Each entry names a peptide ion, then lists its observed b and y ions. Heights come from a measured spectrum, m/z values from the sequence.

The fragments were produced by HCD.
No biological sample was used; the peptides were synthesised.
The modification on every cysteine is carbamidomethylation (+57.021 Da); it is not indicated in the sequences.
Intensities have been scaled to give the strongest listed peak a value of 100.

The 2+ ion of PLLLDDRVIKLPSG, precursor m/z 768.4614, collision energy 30
163.071 ... 4 (y2)
211.144 ... 25 (b2)
260.124 ... 100 (y3)
324.228 ... 13 (b3)
373.208 ... 16 (y4)
437.312 ... 3 (b4)
461.771 ... 3 (b8++)
492.795 ... 2 (y9++)
501.303 ... 6 (y5)
518.313 ... 2 (b9++)
552.339 ... 3 (b5)
582.361 ... 15 (b10++)
606.851 ... 1 (y11++)
638.903 ... 33 (b11++)
663.393 ... 5 (y12++)
667.366 ... 3 (b6)
687.429 ... 4 (b12++)
719.935 ... 2 (y13++)
730.945 ... 2 (b13++)
823.467 ... 2 (b7)
869.557 ... 4 (y8)
922.536 ... 3 (b8)
984.584 ... 5 (y9)
1035.620 ... 12 (b9)
1099.611 ... 6 (y10)
1163.715 ... 21 (b10)
1212.695 ... 6 (y11)
1276.799 ... 40 (b11)
1325.779 ... 7 (y12)
1438.863 ... 2 (y13)

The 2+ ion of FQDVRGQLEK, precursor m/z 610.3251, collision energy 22
147.113 ... 96 (y1)
276.134 ... 39 (b2)
276.155 ... 30 (y2)
389.239 ... 17 (y3)
391.161 ... 74 (b3)
415.248 ... 69 (y7++)
416.209 ... 8 (b7++)
472.751 ... 41 (b8++)
536.791 ... 25 (y9++)
537.272 ... 56 (b9++)
574.320 ... 27 (y5)
646.331 ... 17 (b5)
730.421 ... 12 (y6)
829.489 ... 53 (y7)
831.411 ... 21 (b7)
944.516 ... 100 (y8)
1073.537 ... 100 (b9)

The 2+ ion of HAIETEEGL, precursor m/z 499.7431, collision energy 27
132.102 ... 60 (y1)
189.123 ... 100 (y2)
209.103 ... 15 (b2)
318.166 ... 11 (y3)
322.187 ... 15 (b3)
341.164 ... 4 (b6++)
405.685 ... 11 (b7++)
434.196 ... 5 (b8++)
451.230 ... 26 (b4)
552.278 ... 24 (b5)
681.320 ... 80 (b6)
810.363 ... 98 (b7)
867.384 ... 73 (b8)

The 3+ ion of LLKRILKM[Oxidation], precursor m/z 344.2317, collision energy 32
166.053 ... 100 (y1)
227.175 ... 6 (b2)
256.189 ... 3 (b4++)
294.148 ... 25 (y2)
355.270 ... 10 (b3)
402.760 ... 45 (y6++)
407.232 ... 5 (y3)
459.302 ... 52 (y7++)
511.371 ... 70 (b4)
624.456 ... 53 (b5)
676.417 ... 10 (y5)
804.512 ... 6 (y6)

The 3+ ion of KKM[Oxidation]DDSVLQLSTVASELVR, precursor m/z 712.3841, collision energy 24
129.102 ... 19 (b2++)
175.119 ... 13 (y1)
274.187 ... 6 (y2)
387.271 ... 6 (y3)
467.239 ... 13 (b8++)
516.314 ... 10 (y4)
531.268 ... 68 (b9++)
587.810 ... 74 (b10++)
601.841 ... 6 (y11++)
603.346 ... 45 (y5)
631.326 ... 35 (b11++)
658.383 ... 3 (y12++)
674.383 ... 100 (y6)
681.850 ... 23 (b12++)
731.385 ... 35 (b13++)
766.903 ... 23 (b14++)
773.452 ... 45 (y7)
810.419 ... 6 (b15++)
820.387 ... 13 (b7)
874.499 ... 48 (y8)
931.482 ... 6 (b17++)
933.471 ... 16 (b8)
961.531 ... 68 (y9)
981.017 ... 3 (b18++)
1061.530 ... 10 (b9)
1074.615 ... 26 (y10)
1202.674 ... 3 (y11)

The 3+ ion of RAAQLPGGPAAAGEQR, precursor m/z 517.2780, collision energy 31
175.119 ... 16 (y1)
214.124 ... 4 (b4++)
270.666 ... 5 (b5++)
303.178 ... 21 (y2)
319.193 ... 6 (b6++)
347.703 ... 12 (b7++)
376.214 ... 18 (b8++)
400.206 ... 35 (y8++)
424.741 ... 21 (b9++)
427.241 ... 41 (b4)
428.717 ... 5 (y9++)
460.259 ... 14 (b10++)
489.242 ... 63 (y4)
495.778 ... 7 (b11++)
505.754 ... 38 (y11++)
540.325 ... 91 (b5)
560.279 ... 71 (y5)
631.316 ... 70 (y6)
694.399 ... 21 (b7)
702.353 ... 35 (y7)
751.421 ... 100 (b8)
799.406 ... 35 (y8)
856.427 ... 12 (y9)
913.449 ... 24 (y10)
919.511 ... 11 (b10)

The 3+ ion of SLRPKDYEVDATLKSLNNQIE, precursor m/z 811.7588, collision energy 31
148.060 ... 48 (y1)
201.123 ... 32 (b2)
261.145 ... 76 (y2)
357.224 ... 76 (b3)
389.203 ... 12 (y3)
430.735 ... 8 (b7++)
495.256 ... 40 (b8++)
544.790 ... 88 (b9++)
602.304 ... 84 (b10++)
637.822 ... 52 (b11++)
697.399 ... 40 (b6)
744.888 ... 36 (b13++)
808.936 ... 28 (b14++)
852.452 ... 16 (b15++)
908.994 ... 24 (b16++)
945.500 ... 20 (y8)
966.015 ... 40 (b17++)
989.505 ... 32 (b8)
990.500 ... 20 (y17++)
1023.037 ... 48 (b18++)
1058.584 ... 20 (y9)
1087.066 ... 100 (b19++)
1088.573 ... 44 (b9)
1203.600 ... 24 (b10)
1488.769 ... 16 (b13)

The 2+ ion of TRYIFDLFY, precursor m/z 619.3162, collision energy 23
182.081 ... 41 (y1)
258.156 ... 1 (b2)
329.150 ... 38 (y2)
398.703 ... 4 (b6++)
455.245 ... 19 (b7++)
528.779 ... 13 (b8++)
534.303 ... 6 (b4)
681.372 ... 5 (b5)
704.329 ... 1 (y5)
796.399 ... 20 (b6)
909.483 ... 100 (b7)
1056.551 ... 59 (b8)

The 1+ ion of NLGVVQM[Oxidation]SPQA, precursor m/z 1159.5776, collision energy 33
218.114 ... 7 (y2)
228.134 ... 45 (b2)
285.156 ... 45 (b3)
315.166 ... 100 (y3)
384.224 ... 53 (b4)
402.198 ... 30 (y4)
483.293 ... 18 (b5)
549.234 ... 12 (y5)
611.351 ... 11 (b6)
677.292 ... 9 (y6)
758.387 ... 12 (b7)
776.361 ... 5 (y7)
845.419 ... 10 (b8)

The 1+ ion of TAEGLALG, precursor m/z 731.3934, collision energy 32
173.092 ... 66 (b2)
189.123 ... 16 (y2)
260.160 ... 15 (y3)
302.135 ... 30 (b3)
359.156 ... 100 (b4)
472.240 ... 68 (b5)
543.277 ... 72 (b6)
656.361 ... 9 (b7)

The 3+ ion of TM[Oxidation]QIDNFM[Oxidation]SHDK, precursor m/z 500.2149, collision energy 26
147.113 ... 63 (y1)
249.090 ... 69 (b2)
262.140 ... 25 (y2)
377.149 ... 31 (b3)
390.671 ... 35 (y6++)
399.199 ... 8 (y3)
447.692 ... 31 (y7++)
486.231 ... 54 (y4)
490.233 ... 29 (b4)
505.206 ... 35 (y8++)
561.748 ... 48 (y9++)
605.260 ... 23 (b5)
625.777 ... 100 (y10++)
633.266 ... 62 (y5)
699.295 ... 40 (y11++)
719.303 ... 27 (b6)
780.334 ... 25 (y6)
866.371 ... 6 (b7)
894.377 ... 17 (y7)
1009.404 ... 29 (y8)
1122.488 ... 6 (y9)

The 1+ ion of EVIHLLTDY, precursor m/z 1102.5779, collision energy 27
229.118 ... 3 (b2)
342.202 ... 2 (b3)
398.156 ... 2 (y3)
479.261 ... 73 (b4)
592.345 ... 100 (b5)
624.324 ... 3 (y5)
705.429 ... 59 (b6)
761.383 ... 35 (y6)
806.477 ... 20 (b7)
874.467 ... 9 (y7)
921.504 ... 31 (b8)

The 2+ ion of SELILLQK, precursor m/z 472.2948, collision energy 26
147.113 ... 5 (y1)
217.082 ... 72 (b2)
275.171 ... 11 (y2)
330.166 ... 27 (b3)
364.257 ... 4 (y6++)
388.255 ... 15 (y3)
443.250 ... 7 (b4)
501.340 ... 44 (y4)
556.334 ... 3 (b5)
614.424 ... 52 (y5)
727.508 ... 100 (y6)
856.550 ... 3 (y7)

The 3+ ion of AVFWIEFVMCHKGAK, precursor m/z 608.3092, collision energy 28
147.113 ... 5 (y1)
171.113 ... 26 (b2)
218.150 ... 1 (y2)
275.171 ... 5 (y3)
318.181 ... 8 (b3)
403.266 ... 2 (y4)
416.202 ... 2 (y7++)
465.736 ... 1 (y8++)
504.261 ... 2 (b4)
539.270 ... 12 (y9++)
603.792 ... 20 (y10++)
660.334 ... 69 (y11++)
700.356 ... 3 (y6)
746.387 ... 1 (b6)
753.373 ... 47 (y12++)
826.907 ... 100 (y13++)
831.396 ... 12 (y7)
876.442 ... 4 (y14++)
930.465 ... 6 (y8)
1077.533 ... 8 (y9)
1206.576 ... 9 (y10)
1319.660 ... 4 (y11)